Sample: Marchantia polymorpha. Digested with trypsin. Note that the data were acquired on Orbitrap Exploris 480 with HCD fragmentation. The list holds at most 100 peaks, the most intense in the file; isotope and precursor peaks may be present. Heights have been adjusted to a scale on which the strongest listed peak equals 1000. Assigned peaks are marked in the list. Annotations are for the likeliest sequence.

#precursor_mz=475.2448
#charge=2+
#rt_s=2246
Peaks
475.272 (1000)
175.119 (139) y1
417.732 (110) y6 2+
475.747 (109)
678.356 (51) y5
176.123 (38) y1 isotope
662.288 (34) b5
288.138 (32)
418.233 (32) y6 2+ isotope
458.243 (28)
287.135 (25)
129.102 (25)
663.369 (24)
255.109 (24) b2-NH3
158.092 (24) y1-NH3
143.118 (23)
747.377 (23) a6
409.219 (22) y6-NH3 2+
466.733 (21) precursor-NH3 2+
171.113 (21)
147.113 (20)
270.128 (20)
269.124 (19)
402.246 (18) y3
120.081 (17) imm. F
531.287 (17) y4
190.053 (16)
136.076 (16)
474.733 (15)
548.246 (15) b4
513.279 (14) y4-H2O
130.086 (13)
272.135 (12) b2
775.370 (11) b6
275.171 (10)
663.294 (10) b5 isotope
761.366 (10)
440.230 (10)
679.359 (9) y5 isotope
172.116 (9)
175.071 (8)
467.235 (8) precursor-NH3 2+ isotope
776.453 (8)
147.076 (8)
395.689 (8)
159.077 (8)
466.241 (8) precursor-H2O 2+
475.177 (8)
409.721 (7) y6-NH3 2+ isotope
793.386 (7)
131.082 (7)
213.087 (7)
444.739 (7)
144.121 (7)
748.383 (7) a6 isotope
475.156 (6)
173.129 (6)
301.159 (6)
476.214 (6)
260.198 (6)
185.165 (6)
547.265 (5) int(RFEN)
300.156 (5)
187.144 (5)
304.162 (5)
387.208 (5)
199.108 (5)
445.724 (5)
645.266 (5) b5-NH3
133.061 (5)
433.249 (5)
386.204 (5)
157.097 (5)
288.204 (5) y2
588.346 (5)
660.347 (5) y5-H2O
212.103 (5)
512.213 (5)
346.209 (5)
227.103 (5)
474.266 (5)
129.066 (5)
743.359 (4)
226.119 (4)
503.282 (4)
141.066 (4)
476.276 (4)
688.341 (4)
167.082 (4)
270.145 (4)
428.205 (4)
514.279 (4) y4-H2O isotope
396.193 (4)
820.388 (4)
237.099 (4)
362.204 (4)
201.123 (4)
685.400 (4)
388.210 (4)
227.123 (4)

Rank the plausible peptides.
{"DRFENLR": "99%"}

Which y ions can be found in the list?
y1, y2, y3, y4, y5 and y6.

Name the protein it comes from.
SLH domain-containing protein (AXG93_942s1050, A0A176WDL6), residues 794 to 800; the same sequence is also encoded elsewhere (other genes: 1).

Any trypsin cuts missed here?
1 skipped, after R2.

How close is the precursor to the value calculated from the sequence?
Against the calculated m/z of 475.2461, the error is -2.8 ppm.